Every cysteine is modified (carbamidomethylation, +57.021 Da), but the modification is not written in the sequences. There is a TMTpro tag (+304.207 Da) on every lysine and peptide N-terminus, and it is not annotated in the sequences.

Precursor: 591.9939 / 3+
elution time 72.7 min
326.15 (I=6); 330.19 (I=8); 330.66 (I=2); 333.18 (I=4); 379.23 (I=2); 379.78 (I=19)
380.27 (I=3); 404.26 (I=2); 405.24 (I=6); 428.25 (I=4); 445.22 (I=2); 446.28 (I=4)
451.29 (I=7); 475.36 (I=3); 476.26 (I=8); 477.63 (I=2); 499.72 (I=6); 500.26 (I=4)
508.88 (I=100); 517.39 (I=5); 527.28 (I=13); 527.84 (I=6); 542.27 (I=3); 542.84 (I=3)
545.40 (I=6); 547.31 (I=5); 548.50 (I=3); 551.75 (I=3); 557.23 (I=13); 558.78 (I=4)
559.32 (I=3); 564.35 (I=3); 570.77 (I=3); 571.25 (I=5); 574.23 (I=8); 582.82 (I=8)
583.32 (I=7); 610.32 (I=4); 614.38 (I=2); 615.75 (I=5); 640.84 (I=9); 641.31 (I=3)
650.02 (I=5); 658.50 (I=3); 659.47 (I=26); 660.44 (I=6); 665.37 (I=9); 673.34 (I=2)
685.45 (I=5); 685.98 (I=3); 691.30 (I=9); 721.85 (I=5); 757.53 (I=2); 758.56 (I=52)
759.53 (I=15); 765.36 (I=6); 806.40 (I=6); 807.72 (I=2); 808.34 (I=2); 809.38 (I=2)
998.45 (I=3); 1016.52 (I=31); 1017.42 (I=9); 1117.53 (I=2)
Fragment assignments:
- y3 +DDR, 405.24
- y4 +A, 476.26
- y5 +A, 547.31
- y7 +GS, 691.30
- y8 +D, 806.40
- y10 +PL, 1016.52
- y10++, 508.88
- b2 +VI, 517.39
- b4 +AA, 659.47
- b5 +V, 758.56
- b5++, 379.78
- b10++, 614.38
- b11++ +A, 650.02
- b12++ +A, 685.45
- y10-H2O, 998.45
- b11-H2O++, 640.84
- b4 M+1, 660.44
- b5 M+1, 759.53
- y10 M+1, 1017.42
Peptide: VIAAVPLDGSAADDR, very high
Modifications: only the fixed ones
Monoisotopic mass: 1772.9593 Da
Mass error: +0.3 ppm
Share of listed intensity explained: 62%
Cleavages seen: 8 of 14
From protein: Putative acyl-peptide hydrolase (KY5_6825, A0A291QK62)
Protein's organism: Streptomyces formicae
Neutral mass: 1772.960 Da

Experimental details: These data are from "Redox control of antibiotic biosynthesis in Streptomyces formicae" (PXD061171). The sample is from Streptomyces formicae. Digestion: trypsin. MS/MS on Orbitrap Eclipse, fragmentation by CID. Fragment masses are of low resolution, good to about 0.5 m/z.